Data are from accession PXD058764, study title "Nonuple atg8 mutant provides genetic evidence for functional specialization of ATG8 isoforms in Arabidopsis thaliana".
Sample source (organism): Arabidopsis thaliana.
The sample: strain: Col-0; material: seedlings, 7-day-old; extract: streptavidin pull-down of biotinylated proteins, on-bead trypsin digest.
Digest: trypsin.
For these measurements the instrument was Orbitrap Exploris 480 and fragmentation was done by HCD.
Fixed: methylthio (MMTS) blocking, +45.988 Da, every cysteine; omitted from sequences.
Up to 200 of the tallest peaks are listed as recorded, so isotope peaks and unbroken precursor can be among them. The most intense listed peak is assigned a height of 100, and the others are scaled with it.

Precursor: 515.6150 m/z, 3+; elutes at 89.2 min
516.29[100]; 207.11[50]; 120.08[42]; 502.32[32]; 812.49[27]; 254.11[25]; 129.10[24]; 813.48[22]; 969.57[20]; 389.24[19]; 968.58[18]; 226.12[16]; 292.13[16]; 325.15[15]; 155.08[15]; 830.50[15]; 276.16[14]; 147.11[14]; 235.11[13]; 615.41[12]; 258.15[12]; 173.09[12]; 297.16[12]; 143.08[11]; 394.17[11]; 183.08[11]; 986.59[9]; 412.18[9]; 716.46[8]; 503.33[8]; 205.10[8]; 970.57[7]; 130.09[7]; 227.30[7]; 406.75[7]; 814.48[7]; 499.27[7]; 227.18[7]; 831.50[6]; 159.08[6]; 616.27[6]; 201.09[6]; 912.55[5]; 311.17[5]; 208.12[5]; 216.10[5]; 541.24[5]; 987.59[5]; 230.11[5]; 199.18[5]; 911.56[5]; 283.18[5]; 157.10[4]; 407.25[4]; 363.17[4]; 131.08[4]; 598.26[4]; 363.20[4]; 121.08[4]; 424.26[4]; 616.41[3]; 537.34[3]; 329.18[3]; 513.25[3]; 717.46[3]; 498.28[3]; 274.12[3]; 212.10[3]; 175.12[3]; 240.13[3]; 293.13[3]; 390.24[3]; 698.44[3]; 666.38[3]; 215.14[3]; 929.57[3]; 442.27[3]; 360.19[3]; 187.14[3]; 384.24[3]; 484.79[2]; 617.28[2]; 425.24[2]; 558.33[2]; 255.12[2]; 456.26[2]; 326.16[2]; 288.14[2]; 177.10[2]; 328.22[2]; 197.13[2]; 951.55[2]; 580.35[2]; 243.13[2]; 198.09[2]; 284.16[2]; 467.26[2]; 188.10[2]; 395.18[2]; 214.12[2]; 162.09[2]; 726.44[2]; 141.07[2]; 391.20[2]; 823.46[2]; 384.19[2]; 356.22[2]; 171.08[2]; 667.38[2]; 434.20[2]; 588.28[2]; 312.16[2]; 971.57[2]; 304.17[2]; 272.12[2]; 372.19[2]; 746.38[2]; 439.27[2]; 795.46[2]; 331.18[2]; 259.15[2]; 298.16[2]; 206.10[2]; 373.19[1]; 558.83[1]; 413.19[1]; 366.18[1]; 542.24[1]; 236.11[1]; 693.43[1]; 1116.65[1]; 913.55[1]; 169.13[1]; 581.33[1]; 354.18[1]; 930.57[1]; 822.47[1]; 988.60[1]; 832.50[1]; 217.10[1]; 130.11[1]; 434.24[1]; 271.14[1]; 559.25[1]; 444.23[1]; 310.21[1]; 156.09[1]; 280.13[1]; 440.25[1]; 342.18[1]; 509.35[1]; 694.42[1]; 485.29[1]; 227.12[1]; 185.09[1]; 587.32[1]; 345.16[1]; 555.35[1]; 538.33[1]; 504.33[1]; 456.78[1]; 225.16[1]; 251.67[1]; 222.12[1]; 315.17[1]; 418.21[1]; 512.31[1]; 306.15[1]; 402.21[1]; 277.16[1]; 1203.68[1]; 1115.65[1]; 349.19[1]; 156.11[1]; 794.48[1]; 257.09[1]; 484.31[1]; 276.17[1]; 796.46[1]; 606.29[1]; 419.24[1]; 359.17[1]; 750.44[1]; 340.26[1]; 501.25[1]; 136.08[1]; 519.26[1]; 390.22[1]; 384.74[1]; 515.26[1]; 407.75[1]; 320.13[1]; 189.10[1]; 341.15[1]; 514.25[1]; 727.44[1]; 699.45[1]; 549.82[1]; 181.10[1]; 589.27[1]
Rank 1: no reliable match
Measured neutral mass: 1543.823 Da